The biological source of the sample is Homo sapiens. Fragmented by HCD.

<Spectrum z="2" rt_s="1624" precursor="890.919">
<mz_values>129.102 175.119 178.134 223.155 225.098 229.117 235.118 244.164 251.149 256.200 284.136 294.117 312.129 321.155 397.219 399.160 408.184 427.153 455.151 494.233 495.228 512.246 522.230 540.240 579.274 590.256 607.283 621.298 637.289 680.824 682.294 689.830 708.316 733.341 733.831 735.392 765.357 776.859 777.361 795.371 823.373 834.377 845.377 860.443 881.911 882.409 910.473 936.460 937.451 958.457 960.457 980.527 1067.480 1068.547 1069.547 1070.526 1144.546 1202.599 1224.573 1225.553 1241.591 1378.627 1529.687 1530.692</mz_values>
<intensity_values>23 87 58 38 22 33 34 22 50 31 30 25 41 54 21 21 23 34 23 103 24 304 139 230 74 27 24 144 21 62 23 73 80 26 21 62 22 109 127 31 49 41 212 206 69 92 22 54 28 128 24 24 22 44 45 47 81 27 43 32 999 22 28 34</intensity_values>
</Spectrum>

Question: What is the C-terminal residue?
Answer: Arginine, i.e. R.

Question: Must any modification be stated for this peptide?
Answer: Yep: carbamidomethylation on C11.

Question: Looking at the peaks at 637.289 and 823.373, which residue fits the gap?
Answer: Here the gap is 186.084, a match for tryptophan (W) with its residue mass of 186.079.

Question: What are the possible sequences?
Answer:
- IDSSHPWLHEC[+57.0215]MIR	0.99

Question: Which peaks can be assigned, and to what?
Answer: {"y1": 175.119, "LH-CO internal": 223.155, "SH internal": 225.098, "b2": 229.117, "HP internal": 235.118, "LH internal": 251.149, "PW internal": 284.136, "SSH-H2O internal": 294.117, "SSH internal": 312.129, "a5": 512.246, "b5-H2O": 522.230, "b5": 540.240, "y4": 579.274, "y9++": 621.298, "b6": 637.289, "y10-H2O++": 680.824, "y10++": 689.830, "y5": 708.316, "y11++": 733.341, "y12++": 776.859, "y12++ M+1": 777.361, "b7": 823.373, "y13++": 834.377, "y6": 845.377, "p-H2O++": 881.911, "p-NH3++": 882.409, "b8": 936.460, "y7": 958.457, "y8": 1144.546, "y9-NH3": 1224.573, "y9": 1241.591}

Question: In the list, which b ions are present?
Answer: b2, b5, b6, b7 and b8.

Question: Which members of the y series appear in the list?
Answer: y1, y4, y5, y6, y7, y8, y9, y10, y11, y12 and y13.

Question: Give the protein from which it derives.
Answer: N-alpha-acetyltransferase 15, NatA auxiliary subunit (NAA15, Q9BXJ9), residues 701 to 714.

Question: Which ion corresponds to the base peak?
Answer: At m/z 1241.591: y9, corresponding to the last 9 residues (PWLHECMIR), charge 1+.